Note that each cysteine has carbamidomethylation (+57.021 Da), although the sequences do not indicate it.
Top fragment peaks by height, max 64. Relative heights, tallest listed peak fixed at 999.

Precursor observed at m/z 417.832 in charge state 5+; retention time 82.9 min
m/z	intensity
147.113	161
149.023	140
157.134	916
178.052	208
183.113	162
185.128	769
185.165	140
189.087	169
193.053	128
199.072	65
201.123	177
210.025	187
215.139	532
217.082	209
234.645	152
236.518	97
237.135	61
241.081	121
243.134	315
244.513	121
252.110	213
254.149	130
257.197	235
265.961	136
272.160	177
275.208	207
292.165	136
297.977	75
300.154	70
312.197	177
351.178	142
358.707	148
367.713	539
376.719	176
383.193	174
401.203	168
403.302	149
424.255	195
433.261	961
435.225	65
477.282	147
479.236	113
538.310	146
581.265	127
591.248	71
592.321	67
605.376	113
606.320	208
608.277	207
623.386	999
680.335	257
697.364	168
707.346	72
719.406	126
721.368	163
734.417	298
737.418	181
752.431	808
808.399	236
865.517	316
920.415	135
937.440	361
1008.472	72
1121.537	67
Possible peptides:
#1 LASELNHVQEVLEGYKKK | secure
Elemental formula: C93H153N25O29; Calculated monoisotopic mass: 2084.1266 Da; Backbone bonds with an ion: 9 of 17; Order taken from the database: L1-A2, L5-V11, G14-Y15
Assigned peaks:
- y1, 147.113
- y2, 275.208
- y3, 403.302
- y5, 623.386
- y5(2+), 312.197
- y6, 752.431
- y6(2+), 376.719
- y7, 865.517
- y7(2+), 433.261
- b2, 185.128
- b3, 272.160
- b4, 401.203
- y2-H2O, 257.197
- y6-H2O, 734.417
- y6-H2O(2+), 367.713
- y7-H2O(2+), 424.255
- y9-H2O(2+), 538.310
- b3-H2O, 254.149
- a2, 157.134
- internal-SE-CO, 189.087
- internal-SE-H2O, 199.072
- internal-EL-CO, 215.139
- internal-SE, 217.082
- internal-HV, 237.135
- internal-EL, 243.134
- internal-NH, 252.110
- internal-YK, 292.165
- internal-LEG, 300.154
- internal-NHV, 351.178
- internal-GYKK, 477.282
- internal-NHVQ, 479.236

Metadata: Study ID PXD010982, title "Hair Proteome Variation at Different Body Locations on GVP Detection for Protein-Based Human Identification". Sample origin: Homo sapiens. Sample details: material: hair. The digesting enzyme was trypsin. These are HCD spectra acquired on Q Exactive.